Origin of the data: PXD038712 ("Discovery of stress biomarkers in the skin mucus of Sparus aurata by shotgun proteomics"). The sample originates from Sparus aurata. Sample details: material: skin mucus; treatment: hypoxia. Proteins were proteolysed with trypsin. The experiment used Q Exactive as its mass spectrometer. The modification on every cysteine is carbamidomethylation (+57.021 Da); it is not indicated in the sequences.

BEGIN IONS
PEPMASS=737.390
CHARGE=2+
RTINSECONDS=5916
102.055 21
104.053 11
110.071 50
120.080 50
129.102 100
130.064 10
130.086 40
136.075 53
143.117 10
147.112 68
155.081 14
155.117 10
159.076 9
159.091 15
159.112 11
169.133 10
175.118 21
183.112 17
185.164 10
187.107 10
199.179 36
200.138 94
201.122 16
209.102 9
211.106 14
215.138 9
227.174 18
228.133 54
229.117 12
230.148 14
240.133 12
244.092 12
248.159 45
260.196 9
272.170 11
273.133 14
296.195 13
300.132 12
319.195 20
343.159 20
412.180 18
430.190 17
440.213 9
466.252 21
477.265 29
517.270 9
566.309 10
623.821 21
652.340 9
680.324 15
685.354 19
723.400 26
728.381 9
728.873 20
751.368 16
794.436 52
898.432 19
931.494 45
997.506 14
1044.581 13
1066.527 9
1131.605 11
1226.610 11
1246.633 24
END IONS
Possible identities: {"NLDSLHAFVSAATK": "99%"}
Chemical formula: C65H104N18O21 | Matched intensity: 73% | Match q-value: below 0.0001 | Source protein: Plectin b (LOC115567390, A0A671WSJ2) | Organism: Sparus aurata | Precursor neutral mass: 1472.765 Da
Fragment assignments:
y1: 147.112
y2: 248.159
y3: 319.195
y5: 477.265
y7: 723.400
y8: 794.436
y9: 931.494
y9++: 466.252
y10: 1044.581
y11: 1131.605
y11++: 566.309
y12: 1246.633
y12++: 623.821
b2: 228.133
b3: 343.159
b4: 430.190
b7: 751.368
b8: 898.432
b9: 997.506
b12: 1226.610
y1-H2O: 129.102
y1-NH3: 130.086
y2-H2O: 230.148
b2-NH3: 211.106
b4-H2O: 412.180
b10-H2O: 1066.527
a2: 200.138
precursor-H2O++: 728.381
precursor-NH3++: 728.873
internal SA: 159.076
internal VS-CO: 159.112
internal SL-H2O: 183.112
internal VS: 187.107
internal SL: 201.122
internal HA: 209.102
internal LD: 229.117
immonium H: 110.071
immonium F: 120.080